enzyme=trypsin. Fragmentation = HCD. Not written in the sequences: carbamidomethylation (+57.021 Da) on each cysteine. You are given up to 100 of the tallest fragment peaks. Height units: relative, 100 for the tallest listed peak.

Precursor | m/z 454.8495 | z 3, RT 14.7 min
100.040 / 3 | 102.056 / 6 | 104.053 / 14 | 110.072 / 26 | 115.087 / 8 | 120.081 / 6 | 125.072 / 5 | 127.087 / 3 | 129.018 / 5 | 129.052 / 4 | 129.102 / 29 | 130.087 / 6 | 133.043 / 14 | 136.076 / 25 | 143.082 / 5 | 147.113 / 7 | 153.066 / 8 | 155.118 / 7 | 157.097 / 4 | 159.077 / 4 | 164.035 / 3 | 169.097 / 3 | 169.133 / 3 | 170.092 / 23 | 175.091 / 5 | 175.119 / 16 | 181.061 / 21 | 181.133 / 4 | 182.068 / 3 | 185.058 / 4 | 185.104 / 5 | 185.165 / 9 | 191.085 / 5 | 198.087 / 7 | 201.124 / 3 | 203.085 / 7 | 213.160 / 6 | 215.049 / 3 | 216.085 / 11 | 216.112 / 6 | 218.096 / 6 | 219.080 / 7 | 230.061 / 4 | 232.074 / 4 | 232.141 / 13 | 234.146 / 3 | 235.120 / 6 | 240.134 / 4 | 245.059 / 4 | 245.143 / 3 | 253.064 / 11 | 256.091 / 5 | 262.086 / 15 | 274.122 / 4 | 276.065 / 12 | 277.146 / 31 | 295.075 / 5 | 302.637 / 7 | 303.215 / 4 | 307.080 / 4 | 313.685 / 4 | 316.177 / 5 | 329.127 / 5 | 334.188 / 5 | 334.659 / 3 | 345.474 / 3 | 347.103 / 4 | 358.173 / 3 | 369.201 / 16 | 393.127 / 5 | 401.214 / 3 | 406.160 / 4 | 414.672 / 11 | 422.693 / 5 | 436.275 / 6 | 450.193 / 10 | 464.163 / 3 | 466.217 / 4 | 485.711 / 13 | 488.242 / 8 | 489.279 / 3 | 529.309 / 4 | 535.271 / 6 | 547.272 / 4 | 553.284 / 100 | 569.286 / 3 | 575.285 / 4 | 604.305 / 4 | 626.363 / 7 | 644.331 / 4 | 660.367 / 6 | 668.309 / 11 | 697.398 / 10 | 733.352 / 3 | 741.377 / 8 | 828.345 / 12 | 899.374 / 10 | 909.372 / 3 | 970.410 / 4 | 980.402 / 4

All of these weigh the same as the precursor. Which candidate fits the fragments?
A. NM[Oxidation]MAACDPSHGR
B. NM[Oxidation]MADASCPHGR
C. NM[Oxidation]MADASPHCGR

Chosen: A (NM[Oxidation]MAACDPSHGR). Compare the matched b and y ions: 17 for A, 11 for B and 9 for C.

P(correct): 0.99
Peaks accounted for: {"imm M": 104.053, "imm H": 110.072, "internal AA-28": 115.087, "imm C(cam)": 133.043, "internal AA": 143.082, "internal MA-28": 175.091, "y1": 175.119, "y3^2": 185.104, "b2-64": 198.087, "internal MA": 203.085, "internal AC": 232.074, "y2": 232.141, "b2-17": 245.059, "b2": 262.086, "internal MAA": 274.122, "internal CD": 276.065, "y5^2": 277.146, "b3-64": 329.127, "y6^2": 334.659, "internal ACD": 347.103, "y3": 369.201, "b3": 393.127, "y7-17^2": 406.160, "y7^2": 414.672, "y8^2": 450.193, "b4": 464.163, "y9^2": 485.711, "y5-18": 535.271, "y5": 553.284, "y6": 668.309, "y7": 828.345, "y8": 899.374, "y9": 970.410}